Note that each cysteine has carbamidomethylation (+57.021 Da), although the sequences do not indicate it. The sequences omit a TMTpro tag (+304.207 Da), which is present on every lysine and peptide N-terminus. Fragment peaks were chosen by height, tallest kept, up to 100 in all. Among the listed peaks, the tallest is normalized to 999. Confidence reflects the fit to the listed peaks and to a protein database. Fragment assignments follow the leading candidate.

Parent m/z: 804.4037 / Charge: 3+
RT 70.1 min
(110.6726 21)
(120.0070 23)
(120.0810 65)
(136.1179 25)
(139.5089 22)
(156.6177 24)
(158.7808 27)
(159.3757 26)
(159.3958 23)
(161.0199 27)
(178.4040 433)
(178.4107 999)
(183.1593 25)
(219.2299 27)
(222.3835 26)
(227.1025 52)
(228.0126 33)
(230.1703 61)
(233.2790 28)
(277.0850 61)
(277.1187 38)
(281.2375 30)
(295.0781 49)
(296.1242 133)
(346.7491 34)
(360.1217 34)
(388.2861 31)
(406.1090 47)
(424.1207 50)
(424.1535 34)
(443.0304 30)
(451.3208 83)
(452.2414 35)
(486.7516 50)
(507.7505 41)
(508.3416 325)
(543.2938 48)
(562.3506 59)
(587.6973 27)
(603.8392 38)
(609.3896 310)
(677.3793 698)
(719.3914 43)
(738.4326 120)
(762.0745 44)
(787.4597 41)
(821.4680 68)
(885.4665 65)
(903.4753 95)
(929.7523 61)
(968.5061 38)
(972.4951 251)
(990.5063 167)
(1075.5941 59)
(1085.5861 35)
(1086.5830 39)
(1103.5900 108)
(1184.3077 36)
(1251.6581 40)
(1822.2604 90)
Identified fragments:
451.32 y(1)
508.34 y(2)
609.39 y(3)
738.43 y(4)
885.47 y(5)
562.35 b(3)
677.38 b(4)
903.48 b(6)
990.51 b(7)
1103.59 b(8)
821.47 y(5)-CH4SO
968.51 y(6)-CH4SO
507.75 y(6)-H2O(2+)
972.50 b(7)-H2O
1085.59 b(8)-H2O
1075.59 a(8)
227.10 internal-PE
277.09 internal-EM[Oxidation]
277.12 internal-FE
295.08 internal-M[Oxidation]M[Oxidation]
406.11 internal-EM[Oxidation]M[Oxidation]-H2O
424.12 internal-EM[Oxidation]M[Oxidation]
424.15 internal-FEM[Oxidation]
120.08 imm F
1086.58 b(8)-H2O isotope
Sequence: GSLDPESIFEM[Oxidation]M[Oxidation]ETGK (prob. 0.99)
Modifications: oxidation on M11 and oxidation on M12
Elemental formula: C91[13C]14H169N19[15N]4O36S2
Calculated monoisotopic mass: 2410.1893 Da
Precursor error: -0.0 ppm
Share of listed intensity explained: 52%
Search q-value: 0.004
From protein: Exosome complex component RRP42 (EXOSC7, Q15024)
Species: Homo sapiens
Residues whose order the peaks leave open: G1-L3, P5-E6, F9-M11

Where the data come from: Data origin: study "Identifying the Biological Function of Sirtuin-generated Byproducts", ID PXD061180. Species: Homo sapiens. Sample details: strain: HCT116; material: cell lysate; extract: soluble fraction after 48-58 °C heat gradient; multiplexed treatments: water control, O-acetyl-ADP-ribose, ADP-ribose, nicotinamide, NAD, AMP (1 mM each). Protease: trypsin. Instrument used: Orbitrap Fusion Lumos. Fragmentation used: HCD.